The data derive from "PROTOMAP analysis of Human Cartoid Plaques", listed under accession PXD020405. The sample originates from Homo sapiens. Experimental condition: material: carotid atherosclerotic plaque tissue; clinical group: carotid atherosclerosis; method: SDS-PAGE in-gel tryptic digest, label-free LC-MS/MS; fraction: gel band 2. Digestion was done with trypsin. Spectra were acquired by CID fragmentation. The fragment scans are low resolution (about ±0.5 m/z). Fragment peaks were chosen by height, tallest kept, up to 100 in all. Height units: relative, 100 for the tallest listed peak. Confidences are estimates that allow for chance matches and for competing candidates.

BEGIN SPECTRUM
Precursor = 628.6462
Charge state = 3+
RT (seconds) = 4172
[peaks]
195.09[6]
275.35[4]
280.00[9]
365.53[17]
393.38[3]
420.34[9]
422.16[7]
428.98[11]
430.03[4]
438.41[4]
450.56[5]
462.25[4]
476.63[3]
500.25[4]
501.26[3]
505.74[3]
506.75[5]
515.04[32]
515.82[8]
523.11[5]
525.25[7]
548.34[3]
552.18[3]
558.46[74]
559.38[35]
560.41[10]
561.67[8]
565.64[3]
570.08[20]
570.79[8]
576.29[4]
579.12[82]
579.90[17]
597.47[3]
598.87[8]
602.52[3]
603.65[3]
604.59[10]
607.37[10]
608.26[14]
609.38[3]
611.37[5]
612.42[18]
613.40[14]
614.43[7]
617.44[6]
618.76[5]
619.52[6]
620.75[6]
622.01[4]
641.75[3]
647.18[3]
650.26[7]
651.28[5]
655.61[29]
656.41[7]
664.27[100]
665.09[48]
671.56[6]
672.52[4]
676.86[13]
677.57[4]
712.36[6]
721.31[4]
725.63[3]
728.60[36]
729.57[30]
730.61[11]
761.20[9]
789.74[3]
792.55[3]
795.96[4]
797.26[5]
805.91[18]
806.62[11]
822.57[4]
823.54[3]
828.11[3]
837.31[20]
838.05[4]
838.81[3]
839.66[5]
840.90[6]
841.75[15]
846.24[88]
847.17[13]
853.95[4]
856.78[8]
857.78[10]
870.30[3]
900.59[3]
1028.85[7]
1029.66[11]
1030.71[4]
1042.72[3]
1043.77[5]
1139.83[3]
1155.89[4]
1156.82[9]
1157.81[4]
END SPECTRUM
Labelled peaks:
275.35: y_3
558.46: y_6
280.00: y_6++
671.56: y_7
728.60: y_8
856.78: y_9
428.98: y_9++
1042.72: y_11
1155.89: y_12
462.25: b_5
515.04: b_11++
1156.82: b_12
579.12: b_12++
607.37: b_13++
664.27: b_14++
365.53: b_8++ or b_4
559.38: y_6 iso1
1157.81: b_12 iso1
ID: GHP(+15.99)GPP(+15.99)GPP(+15.99)GEQGLP(+15.99)GLAGK (prob. 0.55); alternatively GHP(+15.99)GPP(+15.99)GP(+15.99)PGEQGLP(+15.99)GLAGK (prob. 0.05)
Precursor neutral mass: 1882.917 Da